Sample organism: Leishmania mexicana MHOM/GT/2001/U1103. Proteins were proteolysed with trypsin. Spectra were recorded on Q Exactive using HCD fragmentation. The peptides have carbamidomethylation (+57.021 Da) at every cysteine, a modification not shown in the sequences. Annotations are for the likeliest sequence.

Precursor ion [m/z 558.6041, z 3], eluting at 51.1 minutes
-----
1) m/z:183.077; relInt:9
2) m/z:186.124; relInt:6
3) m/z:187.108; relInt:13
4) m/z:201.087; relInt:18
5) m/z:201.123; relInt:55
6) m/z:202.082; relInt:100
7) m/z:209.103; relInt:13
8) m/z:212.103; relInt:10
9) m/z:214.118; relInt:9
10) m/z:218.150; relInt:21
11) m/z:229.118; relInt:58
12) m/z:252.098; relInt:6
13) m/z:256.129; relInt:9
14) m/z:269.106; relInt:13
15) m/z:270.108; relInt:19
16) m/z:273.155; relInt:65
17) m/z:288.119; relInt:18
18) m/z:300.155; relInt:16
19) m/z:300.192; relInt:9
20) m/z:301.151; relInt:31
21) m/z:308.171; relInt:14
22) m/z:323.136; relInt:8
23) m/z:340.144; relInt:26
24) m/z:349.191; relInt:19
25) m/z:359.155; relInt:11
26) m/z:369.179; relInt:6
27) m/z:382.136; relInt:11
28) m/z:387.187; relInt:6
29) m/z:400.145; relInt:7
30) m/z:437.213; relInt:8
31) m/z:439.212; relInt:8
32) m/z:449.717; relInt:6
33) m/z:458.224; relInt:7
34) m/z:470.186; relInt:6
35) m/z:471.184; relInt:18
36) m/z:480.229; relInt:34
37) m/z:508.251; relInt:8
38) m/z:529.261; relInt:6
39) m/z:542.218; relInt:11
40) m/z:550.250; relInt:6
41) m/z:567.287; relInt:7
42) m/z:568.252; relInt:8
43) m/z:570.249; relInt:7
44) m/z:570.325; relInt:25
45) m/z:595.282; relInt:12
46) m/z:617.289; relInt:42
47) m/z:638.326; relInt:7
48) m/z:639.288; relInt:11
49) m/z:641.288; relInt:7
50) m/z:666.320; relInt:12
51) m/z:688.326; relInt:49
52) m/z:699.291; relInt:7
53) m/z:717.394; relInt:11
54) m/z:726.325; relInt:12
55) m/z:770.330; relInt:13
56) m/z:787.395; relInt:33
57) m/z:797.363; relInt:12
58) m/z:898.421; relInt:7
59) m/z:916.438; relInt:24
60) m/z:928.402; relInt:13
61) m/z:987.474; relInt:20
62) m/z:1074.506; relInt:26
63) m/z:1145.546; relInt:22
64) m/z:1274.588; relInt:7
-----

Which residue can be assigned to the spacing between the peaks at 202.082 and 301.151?
Gap of 99.069 observed, consistent with residue mass 99.068 for valine (V).

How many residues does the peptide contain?
Residues: 17.

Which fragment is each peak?
183.077 is int. EA-H2O, 201.087 is int. EA, 201.123 is y2-NH3, 202.082 is b3, 209.103 is int. AH, 214.118 is int. GGV, 218.150 is y2, 229.118 is int. VE, 269.106 is int. HM, 270.108 is int. EAS-H2O, 273.155 is a4, 288.119 is int. EAS, 300.155 is int. VEA, 301.151 is b4, 308.171 is int. VAH, 340.144 is int. AHM, 349.191 is y3, 359.155 is int. EASA, 387.187 is int. VEAS, 400.145 is int. HMM, 437.213 is int. EVAH, 439.212 is int. VAHM, 449.717 is y8-H2O++, 471.184 is int. AHMM, 480.229 is y4, 529.261 is b6, 617.289 is y5, 688.326 is y6, 787.395 is y7, 898.421 is y8-H2O, 916.438 is y8, 987.474 is y9, 1074.506 is y10, 1145.546 is y11, 1274.588 is y12

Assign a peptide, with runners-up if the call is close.
SGGVVEASAEVAHMMAK
Confidence in the match: near certain, 99%